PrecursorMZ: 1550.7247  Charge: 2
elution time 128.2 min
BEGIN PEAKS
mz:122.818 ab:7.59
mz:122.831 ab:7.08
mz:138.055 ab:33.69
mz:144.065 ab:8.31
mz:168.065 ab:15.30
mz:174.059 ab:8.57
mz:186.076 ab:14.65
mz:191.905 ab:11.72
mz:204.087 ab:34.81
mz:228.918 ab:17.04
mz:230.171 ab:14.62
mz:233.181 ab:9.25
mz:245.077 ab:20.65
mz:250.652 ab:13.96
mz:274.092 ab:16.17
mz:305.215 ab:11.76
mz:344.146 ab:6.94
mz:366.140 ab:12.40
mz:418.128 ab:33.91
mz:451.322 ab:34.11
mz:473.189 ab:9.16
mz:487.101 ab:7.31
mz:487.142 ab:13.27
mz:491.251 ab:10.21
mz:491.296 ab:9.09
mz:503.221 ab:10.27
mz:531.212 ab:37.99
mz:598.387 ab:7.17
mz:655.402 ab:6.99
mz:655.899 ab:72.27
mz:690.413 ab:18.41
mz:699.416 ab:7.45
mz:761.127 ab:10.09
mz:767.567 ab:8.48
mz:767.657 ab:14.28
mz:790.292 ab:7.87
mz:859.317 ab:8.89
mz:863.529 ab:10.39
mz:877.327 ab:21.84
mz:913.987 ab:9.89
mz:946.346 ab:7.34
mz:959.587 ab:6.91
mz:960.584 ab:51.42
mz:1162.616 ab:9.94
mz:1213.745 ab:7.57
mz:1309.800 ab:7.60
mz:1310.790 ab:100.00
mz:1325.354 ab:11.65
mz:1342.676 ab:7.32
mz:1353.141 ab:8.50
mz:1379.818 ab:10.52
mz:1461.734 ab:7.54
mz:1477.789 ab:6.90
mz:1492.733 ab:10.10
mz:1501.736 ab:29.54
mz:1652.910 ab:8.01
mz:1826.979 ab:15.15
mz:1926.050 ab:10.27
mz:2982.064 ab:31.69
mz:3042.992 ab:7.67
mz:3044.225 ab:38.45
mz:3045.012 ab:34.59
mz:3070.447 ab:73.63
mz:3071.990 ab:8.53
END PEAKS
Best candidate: (ac)-M(ox)EDIDQSSLVSSSADS(ph)PPRPPPAFK(tmtpro) (99%)
Modified residues: acetylation on the N-terminus, oxidation on M1, phosphorylation on S16 and a TMTpro tag on K25; Calculated mass: 3099.4433 Da; Explained intensity: 33%; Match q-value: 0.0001; Protein: Reticulon-4 (Rtn4, Q99P72); Location: 1-25; Measured neutral mass: 3099.435 Da
Labelled peaks:
- 305.215: whole tag
- 344.146: internal-DID
- 451.322: y1+
- 473.189: internal-EDID
- 598.387: y2+
- 790.292: b6+
- 859.317: b7-H2O+
- 863.529: y5+
- 877.327: b7+
- 913.987: y15-H3PO4++
- 946.346: b8-H2O+
- 960.584: y6+
- 1213.745: y8+
- 1310.790: y9+
- 1379.818: y10-H3PO4+
- 1477.789: y10+
- 1501.736: prec-H3PO4++
- 1652.910: y13-H3PO4+
- 1826.979: y15-H3PO4+
- 1926.050: y16-H3PO4+

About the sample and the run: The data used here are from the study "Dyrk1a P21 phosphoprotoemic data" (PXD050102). The material is from Mus musculus. Sample details: material: whole brain; time: postnatal day 21; extract: phosphopeptide immunoaffinity enrichment. Digestion protease: trypsin. Instrument: Orbitrap Fusion; fragmentation: HCD.